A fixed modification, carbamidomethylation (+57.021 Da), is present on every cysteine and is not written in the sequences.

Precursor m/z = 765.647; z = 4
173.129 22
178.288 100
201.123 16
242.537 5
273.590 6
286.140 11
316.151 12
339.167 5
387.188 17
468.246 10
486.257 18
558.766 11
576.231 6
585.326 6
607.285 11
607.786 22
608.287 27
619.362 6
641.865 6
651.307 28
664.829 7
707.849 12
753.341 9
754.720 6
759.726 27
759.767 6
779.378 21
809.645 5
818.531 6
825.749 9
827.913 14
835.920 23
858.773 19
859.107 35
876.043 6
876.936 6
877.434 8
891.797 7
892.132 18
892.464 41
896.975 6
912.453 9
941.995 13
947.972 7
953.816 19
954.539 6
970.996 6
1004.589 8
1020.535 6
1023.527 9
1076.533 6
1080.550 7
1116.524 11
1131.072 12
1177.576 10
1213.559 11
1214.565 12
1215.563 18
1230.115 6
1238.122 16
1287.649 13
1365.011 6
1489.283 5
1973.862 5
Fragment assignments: [(1116.52, "y(9)+"), (558.77, "y(9)++"), (651.31, "y(11)++ +GQ"), (707.85, "y(12)++ +L"), (779.38, "y(13)++ +E(+14.02)"), (835.92, "y(14)++ +L"), (892.46, "y(15)++ +L"), (942.00, "y(16)++ +V"), (1023.53, "y(17)++ +Y"), (1080.55, "y(18)++ +N"), (1131.07, "y(19)++ +T"), (1238.12, "y(21)++ +DV"), (825.75, "y(21)+++"), (1287.65, "y(22)++ +V"), (858.77, "y(22)+++"), (891.80, "y(23)+++ +V"), (953.82, "y(25)+++ +DA"), (201.12, "b(2)+ +SI"), (316.15, "b(3)+ +D"), (387.19, "b(4)+ +A"), (486.26, "b(5)+ +V"), (585.33, "b(6)+ +V"), (1177.58, "b(11)+"), (468.25, "b(5)-H2O+"), (173.13, "a(2)+"), (286.14, "internal DAV"), (859.11, "y(22)+++ M+1"), (892.13, "y(23)+++ M+1")]
Best candidate: SIDAVVDVTNYVLLE(+14.02)LGQPMHAFDKDR
ID confidence: 0.90
Molecular formula: C136H215N35O43S
Cleavages seen: 15 of 26
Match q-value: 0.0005
Protein match: Phenylalanine--tRNA ligase beta subunit (pheT, Q8XE32)
Position in protein: 245-271
Species: Escherichia coli
Order not fixed by the main ion series: S1-I2, D7-V8, G17-Q18, P19-R27

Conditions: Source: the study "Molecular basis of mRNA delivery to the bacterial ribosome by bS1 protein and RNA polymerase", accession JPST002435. The analysed material came from Escherichia coli. Conditions of this sample: fraction: peptide SEC fraction 6. Digestion protease: trypsin. Spectra were acquired by HCD fragmentation; the instrument was Orbitrap Fusion Lumos.